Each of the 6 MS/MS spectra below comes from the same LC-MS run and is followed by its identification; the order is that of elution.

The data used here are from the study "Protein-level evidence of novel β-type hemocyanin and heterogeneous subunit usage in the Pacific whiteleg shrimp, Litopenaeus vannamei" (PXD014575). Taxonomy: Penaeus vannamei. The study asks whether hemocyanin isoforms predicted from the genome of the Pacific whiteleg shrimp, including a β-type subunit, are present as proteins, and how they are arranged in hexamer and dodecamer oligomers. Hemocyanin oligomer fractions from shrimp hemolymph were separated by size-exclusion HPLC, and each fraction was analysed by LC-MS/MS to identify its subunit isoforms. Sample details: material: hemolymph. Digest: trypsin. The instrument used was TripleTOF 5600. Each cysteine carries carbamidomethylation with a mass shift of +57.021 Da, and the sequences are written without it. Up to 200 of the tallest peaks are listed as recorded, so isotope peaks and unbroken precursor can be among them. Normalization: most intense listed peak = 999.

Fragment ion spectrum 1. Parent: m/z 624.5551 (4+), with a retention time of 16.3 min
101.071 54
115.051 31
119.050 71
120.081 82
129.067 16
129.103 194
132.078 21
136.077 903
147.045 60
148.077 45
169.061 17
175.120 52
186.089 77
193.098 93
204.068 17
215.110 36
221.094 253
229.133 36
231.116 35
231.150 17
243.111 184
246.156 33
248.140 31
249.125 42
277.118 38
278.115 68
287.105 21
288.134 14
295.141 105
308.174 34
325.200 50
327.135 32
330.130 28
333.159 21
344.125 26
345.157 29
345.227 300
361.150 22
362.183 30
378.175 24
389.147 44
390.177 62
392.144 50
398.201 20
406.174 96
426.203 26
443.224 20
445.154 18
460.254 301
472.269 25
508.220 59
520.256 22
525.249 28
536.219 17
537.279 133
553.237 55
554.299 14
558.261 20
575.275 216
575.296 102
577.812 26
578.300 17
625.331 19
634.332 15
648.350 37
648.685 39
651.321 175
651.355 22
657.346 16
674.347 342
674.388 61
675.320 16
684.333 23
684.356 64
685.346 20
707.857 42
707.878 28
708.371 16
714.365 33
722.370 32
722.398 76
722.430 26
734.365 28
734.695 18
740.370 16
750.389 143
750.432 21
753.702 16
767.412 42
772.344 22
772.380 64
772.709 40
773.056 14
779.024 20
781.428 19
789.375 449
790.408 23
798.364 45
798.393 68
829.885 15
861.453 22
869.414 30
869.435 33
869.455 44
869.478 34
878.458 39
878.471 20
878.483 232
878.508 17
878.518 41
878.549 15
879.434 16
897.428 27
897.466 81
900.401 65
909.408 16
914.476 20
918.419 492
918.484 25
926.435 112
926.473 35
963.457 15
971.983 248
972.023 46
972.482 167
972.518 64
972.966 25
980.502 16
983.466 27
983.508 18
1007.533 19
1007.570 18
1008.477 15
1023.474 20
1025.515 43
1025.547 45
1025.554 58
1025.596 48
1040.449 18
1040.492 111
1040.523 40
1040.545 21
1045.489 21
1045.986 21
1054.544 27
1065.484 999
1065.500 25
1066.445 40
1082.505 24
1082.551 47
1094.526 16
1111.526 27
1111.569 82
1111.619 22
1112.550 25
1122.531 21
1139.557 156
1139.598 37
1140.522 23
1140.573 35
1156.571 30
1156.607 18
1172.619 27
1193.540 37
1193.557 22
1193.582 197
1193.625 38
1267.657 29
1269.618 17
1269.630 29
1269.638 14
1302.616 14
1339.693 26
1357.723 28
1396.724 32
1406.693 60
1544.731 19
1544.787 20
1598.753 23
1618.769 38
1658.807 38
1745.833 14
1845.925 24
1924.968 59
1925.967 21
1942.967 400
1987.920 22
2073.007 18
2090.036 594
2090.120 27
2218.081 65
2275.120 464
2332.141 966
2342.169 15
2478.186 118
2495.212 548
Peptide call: YGGQFPARPDNVKFEDVDDVAR (firm)
Calculated mass: 2494.1877 Da | Bond coverage: 18 of 21
Peak assignments: 1065.48: y9, 2332.14: y21, 136.08: imm. Y, 2090.04: y18, 2495.21: precursor, 918.42: y8, 2275.12: y20, 789.38: y7, 1942.97: y17, 674.35: y6, 460.25: y4, 345.23: y3, 221.09: b2, 971.98: y17++, 575.28: y5, 1193.58: y10, 243.11: internal GGQ, 651.32: internal PARPDN, 972.48: y17++ isotope, 537.28: internal PARPD, 406.17: b4, 193.10: a2, 120.08: imm. F, 186.09: internal GQ, 278.12: b3, 2218.08: y19, 900.40: y8-H2O, 390.18: internal GGQF, 1406.69: y12, 1924.97: y17-H2O, 553.24: b5, 101.07: imm. Q, 175.12: y1, 392.14: internal FED, 325.20: internal PAR, 389.15: b4-NH3, 249.13: internal FE-CO, 277.12: internal FE, 1618.77: y14, 229.13: y2-NH3, 246.16: y2, 115.05: internal GG, 525.25: a5, 330.13: internal DVD, 426.20: internal PDNV, 472.27: internal FPAR, 378.18: a4, 1845.93: y16, 772.34: y7-NH3, 1925.97: y17-H2O isotope, 333.16: internal GQF, 443.22: y4-NH3, 558.26: y5-NH3, 2073.01: y18-NH3, 445.15: internal DVDD, 536.22: b5-NH3, 879.43: y15-NH3++, 963.46: y17-NH3++, 1302.62: b12, 554.30: internal PDNVK

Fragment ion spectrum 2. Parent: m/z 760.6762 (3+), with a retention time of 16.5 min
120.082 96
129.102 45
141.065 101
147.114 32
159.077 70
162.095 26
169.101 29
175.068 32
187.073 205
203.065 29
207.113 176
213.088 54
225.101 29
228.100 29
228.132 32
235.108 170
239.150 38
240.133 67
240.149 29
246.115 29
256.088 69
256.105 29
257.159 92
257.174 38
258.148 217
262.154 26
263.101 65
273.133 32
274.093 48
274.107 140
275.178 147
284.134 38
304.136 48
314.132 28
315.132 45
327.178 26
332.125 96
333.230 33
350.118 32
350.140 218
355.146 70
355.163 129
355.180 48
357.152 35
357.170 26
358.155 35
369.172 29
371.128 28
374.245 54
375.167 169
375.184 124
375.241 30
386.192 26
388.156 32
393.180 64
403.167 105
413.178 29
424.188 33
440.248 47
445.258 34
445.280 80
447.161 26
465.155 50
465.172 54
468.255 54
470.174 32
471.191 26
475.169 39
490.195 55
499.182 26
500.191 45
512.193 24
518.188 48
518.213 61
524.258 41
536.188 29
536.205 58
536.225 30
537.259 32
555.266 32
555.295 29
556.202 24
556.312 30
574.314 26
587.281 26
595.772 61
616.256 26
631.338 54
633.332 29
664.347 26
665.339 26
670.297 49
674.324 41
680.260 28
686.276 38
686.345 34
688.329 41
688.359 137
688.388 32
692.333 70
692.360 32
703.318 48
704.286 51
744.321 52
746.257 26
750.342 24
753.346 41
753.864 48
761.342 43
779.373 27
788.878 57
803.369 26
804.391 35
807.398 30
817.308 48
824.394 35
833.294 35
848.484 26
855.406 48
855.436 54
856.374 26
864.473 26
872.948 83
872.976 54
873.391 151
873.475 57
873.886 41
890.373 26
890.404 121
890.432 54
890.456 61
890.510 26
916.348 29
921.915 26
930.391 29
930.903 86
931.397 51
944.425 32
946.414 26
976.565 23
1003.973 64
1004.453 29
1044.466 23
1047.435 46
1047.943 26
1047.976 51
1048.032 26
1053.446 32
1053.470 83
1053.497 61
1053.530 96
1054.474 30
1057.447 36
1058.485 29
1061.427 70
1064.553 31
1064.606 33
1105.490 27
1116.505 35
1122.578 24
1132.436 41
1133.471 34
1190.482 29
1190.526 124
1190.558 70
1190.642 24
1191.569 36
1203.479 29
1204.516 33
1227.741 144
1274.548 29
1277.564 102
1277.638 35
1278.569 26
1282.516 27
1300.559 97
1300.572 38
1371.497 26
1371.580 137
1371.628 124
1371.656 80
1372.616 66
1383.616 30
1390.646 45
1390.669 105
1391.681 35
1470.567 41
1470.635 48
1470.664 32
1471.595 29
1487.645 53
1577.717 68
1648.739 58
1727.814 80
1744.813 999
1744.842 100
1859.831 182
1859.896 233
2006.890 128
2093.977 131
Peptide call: ADSFDPAADLSHYSDGGEAVQK (firm)
Calculated mass: 2278.9978 Da | Bond coverage: 19 of 21
Peak assignments: 1744.81: y17, 350.14: internal DSF, 258.15: y2-NH3, 187.07: b2, 1859.83: y18, 207.11: internal SF-CO, 235.11: internal SF, 873.39: y9-NH3, 275.18: y2, 274.11: b3, 688.36: y7, 2093.98: y20, 355.16: internal DPAA, 2006.89: y19, 403.17: b4-H2O, 1390.67: y13, 1277.56: y12, 120.08: imm. F, 332.13: internal DSF-H2O, 445.28: y4, 1727.81: y17-NH3, 159.08: a2, 1190.56: y11, 256.09: b3-H2O, 1003.97: y19++, 595.77: y11++, 1053.50: y10, 536.21: b5, 788.88: y15++, 213.09: internal DP, 374.25: y3, 890.43: y9, 631.34: y6, 704.29: b7, 518.19: b5-H2O, 315.13: internal GGEA, 129.10: y1-H2O, 753.35: y14++, 686.28: b7-H2O, 1191.57: y11 isotope, 824.39: y16++, 1391.68: y13 isotope, 147.11: y1, 556.31: y5-H2O, 246.12: a3, 225.10: internal SH, 574.31: y5, 921.92: y18-NH3++, 1278.57: y12 isotope, 890.37: b9

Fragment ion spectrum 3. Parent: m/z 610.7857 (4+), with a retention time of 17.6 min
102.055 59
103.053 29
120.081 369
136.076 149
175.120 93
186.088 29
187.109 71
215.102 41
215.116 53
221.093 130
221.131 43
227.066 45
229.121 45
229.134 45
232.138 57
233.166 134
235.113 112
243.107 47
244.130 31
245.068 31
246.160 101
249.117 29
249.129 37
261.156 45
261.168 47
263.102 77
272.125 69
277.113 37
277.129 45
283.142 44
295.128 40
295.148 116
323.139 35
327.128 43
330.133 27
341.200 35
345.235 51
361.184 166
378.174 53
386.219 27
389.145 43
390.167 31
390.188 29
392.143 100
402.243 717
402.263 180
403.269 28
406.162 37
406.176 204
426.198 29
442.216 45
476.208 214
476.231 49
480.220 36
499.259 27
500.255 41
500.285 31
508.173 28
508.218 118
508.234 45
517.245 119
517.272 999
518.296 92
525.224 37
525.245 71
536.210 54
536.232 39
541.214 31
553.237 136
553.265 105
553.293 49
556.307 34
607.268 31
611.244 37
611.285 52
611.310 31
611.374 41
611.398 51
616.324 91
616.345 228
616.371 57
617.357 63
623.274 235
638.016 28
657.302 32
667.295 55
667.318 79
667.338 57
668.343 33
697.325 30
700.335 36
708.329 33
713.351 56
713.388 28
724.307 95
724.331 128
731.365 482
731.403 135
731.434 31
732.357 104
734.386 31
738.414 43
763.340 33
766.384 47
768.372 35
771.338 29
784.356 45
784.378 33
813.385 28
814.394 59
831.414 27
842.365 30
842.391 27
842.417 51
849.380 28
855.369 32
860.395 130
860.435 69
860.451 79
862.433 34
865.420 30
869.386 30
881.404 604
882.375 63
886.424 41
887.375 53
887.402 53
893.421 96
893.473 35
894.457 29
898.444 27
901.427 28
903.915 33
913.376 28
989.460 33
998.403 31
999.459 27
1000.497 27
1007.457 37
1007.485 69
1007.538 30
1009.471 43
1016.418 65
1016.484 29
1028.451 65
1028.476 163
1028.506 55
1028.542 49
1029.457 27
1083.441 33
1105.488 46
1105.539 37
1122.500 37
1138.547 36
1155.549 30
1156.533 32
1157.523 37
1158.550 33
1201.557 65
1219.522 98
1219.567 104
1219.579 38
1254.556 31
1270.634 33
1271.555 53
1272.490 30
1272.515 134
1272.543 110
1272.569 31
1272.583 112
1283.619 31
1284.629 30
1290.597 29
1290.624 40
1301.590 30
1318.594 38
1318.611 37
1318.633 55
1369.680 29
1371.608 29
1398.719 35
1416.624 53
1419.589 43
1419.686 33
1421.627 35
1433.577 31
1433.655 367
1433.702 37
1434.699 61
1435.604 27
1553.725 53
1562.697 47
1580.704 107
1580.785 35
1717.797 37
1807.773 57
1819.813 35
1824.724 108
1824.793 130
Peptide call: YGGQFPSRPDNVDFEDVDGVAR (firm)
Calculated mass: 2439.1091 Da | Bond coverage: 15 of 21
Peak assignments: 517.27: y5, 402.24: y4, 731.37: y7, 120.08: imm. F, 1433.66: b13, 616.35: y6, 406.18: b4, 136.08: imm. Y, 553.24: b5, 221.09: b2, 860.40: y8, 1824.79: b16, 1580.70: b14, 553.27: b10++, 1219.57: b11, 246.16: y2, 893.42: b8, 175.12: y1, 667.32: internal PSRPDN, 263.10: internal DF, 187.11: internal VD-CO, 525.25: a5, 272.13: internal VDG, 1007.49: y9, 1201.56: b11-H2O, 102.06: imm. E, 1807.77: b16-NH3, 713.35: y7-H2O, 1318.63: b12, 536.21: b5-NH3, 887.40: y16-NH3++, 1416.62: b13-NH3, 842.42: y8-H2O, 1562.70: b14-H2O, 1105.49: b10, 229.13: y2-NH3, 1009.47: y18-NH3++, 389.15: b4-NH3, 215.10: internal VD, 500.26: y5-NH3, 1290.62: a12, 1318.59: y12-NH3, 1122.50: y10, 989.46: y9-H2O, 708.33: b13-H2O++, 855.37: b15++, 1301.59: b12-NH3, 426.20: internal PDNV, 186.09: internal GQ, 330.13: internal DVD, 499.26: y5-H2O

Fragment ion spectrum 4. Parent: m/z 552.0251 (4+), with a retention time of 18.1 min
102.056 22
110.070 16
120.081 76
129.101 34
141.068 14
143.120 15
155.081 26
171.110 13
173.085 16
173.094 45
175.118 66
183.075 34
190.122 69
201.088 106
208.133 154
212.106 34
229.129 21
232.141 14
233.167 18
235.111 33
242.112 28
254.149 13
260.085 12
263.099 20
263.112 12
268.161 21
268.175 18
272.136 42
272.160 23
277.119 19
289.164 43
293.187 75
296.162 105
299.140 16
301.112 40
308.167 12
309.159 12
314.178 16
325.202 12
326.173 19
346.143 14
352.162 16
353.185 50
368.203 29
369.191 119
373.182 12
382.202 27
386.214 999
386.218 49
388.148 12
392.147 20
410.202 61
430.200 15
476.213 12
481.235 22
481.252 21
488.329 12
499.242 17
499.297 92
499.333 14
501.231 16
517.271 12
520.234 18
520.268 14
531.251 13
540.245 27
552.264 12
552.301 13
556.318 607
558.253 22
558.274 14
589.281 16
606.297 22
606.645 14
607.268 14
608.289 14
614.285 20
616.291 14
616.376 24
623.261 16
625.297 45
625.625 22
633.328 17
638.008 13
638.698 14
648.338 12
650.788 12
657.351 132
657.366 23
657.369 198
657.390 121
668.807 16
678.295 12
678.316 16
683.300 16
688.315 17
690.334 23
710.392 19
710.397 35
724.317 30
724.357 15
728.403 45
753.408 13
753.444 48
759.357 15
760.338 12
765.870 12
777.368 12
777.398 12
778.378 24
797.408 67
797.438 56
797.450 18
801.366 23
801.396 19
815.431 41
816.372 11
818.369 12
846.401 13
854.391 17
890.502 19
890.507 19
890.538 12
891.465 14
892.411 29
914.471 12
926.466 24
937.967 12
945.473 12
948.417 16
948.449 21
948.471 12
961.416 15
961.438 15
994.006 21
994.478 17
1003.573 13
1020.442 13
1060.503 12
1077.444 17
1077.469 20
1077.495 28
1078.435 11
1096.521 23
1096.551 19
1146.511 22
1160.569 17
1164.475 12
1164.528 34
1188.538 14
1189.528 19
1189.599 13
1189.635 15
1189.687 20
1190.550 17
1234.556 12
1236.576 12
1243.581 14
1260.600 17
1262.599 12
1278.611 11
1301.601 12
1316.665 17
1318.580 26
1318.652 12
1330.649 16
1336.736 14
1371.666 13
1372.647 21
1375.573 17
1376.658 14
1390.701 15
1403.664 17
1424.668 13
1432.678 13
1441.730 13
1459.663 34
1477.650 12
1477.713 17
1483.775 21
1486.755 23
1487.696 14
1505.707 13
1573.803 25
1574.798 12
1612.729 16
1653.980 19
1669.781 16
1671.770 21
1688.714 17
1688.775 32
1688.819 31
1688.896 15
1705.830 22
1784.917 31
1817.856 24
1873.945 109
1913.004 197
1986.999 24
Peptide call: EALGGADSGLKDFESATGIPNR (good)
Calculated mass: 2204.0709 Da | Bond coverage: 11 of 21
Peak assignments: 386.21: y3, 556.32: y5, 657.37: y6, 369.19: y3-NH3, 201.09: b2, 296.16: b3-H2O, 499.30: y4, 120.08: imm. F, 175.12: y1, 410.20: b5-H2O, 797.44: y8-H2O, 353.19: b4-H2O, 728.40: y7, 173.09: a2, 289.16: y2, 272.14: y2-NH3, 815.43: y8, 301.11: internal GGAD, 710.40: y7-H2O, 183.08: b2-H2O, 1459.66: b15-H2O, 1688.78: b18-H2O, 1688.82: y16-H2O, 368.20: y3-H2O, 1573.80: y15-H2O, 926.47: y9-H2O, 1817.86: y18-NH3, 1987.00: y20-H2O, 1486.76: y14-H2O, 272.16: internal TGI, 1096.52: b12-H2O, 102.06: a1, 481.24: b6-H2O, 994.01: y20-H2O++, 1372.65: b14-H2O, 392.15: internal DFE, 614.29: b7, 277.12: internal FE, 1189.53: y11-NH3, 1316.67: y12-H2O, 994.48: y20-NH3++, 499.24: b6, 683.30: b8-H2O, 1243.58: b13-H2O, 1188.54: y11-H2O, 254.15: internal TGI-H2O, 1477.65: b15, 1574.80: y15-H2O isotope, 765.87: b16-H2O++, 260.09: internal DSG, 816.37: b17-H2O++

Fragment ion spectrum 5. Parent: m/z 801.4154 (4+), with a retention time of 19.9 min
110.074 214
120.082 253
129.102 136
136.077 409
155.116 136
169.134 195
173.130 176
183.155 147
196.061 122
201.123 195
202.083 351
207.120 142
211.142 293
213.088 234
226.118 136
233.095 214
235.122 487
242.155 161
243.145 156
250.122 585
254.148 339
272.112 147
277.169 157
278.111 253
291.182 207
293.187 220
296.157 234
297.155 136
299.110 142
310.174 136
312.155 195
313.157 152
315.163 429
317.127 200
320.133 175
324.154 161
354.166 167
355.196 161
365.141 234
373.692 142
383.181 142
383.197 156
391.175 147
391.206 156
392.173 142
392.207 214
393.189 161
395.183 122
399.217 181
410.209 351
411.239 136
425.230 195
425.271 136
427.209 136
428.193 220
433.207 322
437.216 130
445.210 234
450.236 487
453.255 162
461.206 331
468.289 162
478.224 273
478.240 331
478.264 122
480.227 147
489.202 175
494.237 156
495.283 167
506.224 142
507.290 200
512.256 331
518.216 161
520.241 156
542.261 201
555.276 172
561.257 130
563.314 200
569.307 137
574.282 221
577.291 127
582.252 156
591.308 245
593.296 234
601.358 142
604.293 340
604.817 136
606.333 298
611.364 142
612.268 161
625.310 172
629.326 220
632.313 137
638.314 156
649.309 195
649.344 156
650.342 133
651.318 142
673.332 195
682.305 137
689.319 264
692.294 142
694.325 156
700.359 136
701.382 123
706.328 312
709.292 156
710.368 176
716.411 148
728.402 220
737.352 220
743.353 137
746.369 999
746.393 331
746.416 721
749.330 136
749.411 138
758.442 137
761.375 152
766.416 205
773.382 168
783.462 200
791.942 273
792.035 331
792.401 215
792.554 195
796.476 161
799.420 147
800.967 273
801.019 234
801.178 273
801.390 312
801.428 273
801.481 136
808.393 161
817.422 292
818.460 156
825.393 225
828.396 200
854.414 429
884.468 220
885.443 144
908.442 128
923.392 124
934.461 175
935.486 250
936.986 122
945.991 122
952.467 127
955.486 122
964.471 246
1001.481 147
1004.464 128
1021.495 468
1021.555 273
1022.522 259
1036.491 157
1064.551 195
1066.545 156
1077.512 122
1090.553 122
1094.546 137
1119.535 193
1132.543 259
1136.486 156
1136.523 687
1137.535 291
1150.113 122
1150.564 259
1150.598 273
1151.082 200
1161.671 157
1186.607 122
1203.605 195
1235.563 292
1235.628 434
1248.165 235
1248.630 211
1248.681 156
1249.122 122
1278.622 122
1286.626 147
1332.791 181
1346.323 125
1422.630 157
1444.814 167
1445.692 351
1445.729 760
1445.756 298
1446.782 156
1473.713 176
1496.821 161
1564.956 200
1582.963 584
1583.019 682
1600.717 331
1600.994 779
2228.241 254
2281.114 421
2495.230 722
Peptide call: LSNYLDPVGELQWNKPIVDGFAPHTTYK (firm)
Calculated mass: 3201.6135 Da | Bond coverage: 16 of 27
Peak assignments: 1445.73: y13, 1136.52: y10, 450.24: y12+++, 1021.50: y9, 1235.63: y11, 315.16: b3, 136.08: imm. Y, 254.15: internal PVG, 461.21: b4-NH3, 746.39: y6, 706.33: b6, 817.42: y7, 1137.54: y10 isotope, 478.22: b4, 689.32: b6-NH3, 120.08: imm. F, 964.47: y8, 591.31: b5, 365.14: internal SNY, 574.28: b5-NH3, 629.33: internal PIVDGF, 884.47: b8-H2O, 110.07: imm. H, 563.31: a5, 1151.08: y20++, 201.12: b2, 173.13: a2, 625.31: y16+++, 1001.48: y26+++, 885.44: b8-NH3, 373.69: y6++, 506.22: internal NYLD, 129.10: y1-H2O, 297.16: b3-H2O, 310.17: y2, 1004.46: y9-NH3

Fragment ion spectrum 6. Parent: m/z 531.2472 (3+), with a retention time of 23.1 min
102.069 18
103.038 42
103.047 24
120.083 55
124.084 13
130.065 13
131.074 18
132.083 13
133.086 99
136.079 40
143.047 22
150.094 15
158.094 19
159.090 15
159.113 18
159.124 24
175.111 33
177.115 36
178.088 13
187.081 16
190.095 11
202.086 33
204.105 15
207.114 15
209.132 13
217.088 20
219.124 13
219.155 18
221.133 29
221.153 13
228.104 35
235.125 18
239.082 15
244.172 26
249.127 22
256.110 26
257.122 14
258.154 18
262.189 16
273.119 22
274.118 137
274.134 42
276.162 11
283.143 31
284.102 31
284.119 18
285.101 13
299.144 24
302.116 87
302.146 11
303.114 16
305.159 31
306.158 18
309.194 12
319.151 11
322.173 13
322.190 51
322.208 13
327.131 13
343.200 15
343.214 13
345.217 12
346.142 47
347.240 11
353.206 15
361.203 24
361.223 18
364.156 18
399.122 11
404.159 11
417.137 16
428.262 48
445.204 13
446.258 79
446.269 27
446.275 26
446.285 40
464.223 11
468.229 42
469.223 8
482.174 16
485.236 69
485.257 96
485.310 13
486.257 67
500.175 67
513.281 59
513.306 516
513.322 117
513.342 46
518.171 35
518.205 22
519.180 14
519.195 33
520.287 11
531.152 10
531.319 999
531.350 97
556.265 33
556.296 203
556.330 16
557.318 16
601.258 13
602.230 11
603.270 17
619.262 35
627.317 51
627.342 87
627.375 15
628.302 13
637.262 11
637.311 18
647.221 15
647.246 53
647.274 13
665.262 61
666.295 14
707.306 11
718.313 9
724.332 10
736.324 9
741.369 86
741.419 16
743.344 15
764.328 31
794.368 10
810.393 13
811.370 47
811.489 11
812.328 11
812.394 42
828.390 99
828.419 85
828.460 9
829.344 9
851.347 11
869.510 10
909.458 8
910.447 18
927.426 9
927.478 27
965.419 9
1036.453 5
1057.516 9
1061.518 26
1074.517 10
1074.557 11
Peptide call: DWDTFVSNAAYFR (firm)
Calculated mass: 1590.7103 Da | Bond coverage: 10 of 12
Peak assignments: 556.30: y4, 274.12: a2, 828.39: y7, 485.26: y3, 302.12: b2, 741.37: y6, 500.18: b4-H2O, 665.26: b5, 120.08: imm. F, 647.25: b5-H2O, 322.19: y2, 627.32: y5, 346.14: internal DTF-H2O, 811.37: y7-NH3, 468.23: y3-NH3, 136.08: imm. Y, 284.10: b2-H2O, 305.16: y2-NH3, 764.33: b6, 927.48: y8, 273.12: internal SNA, 158.09: y1-NH3, 364.16: internal DTF, 637.31: y11-NH3++, 910.45: y8-NH3, 417.14: b3, 159.09: imm. W, 810.39: y7-H2O, 851.35: b7, 1074.56: y9, 1057.52: y9-NH3, 965.42: b8, 909.46: y8-H2O, 1036.45: b9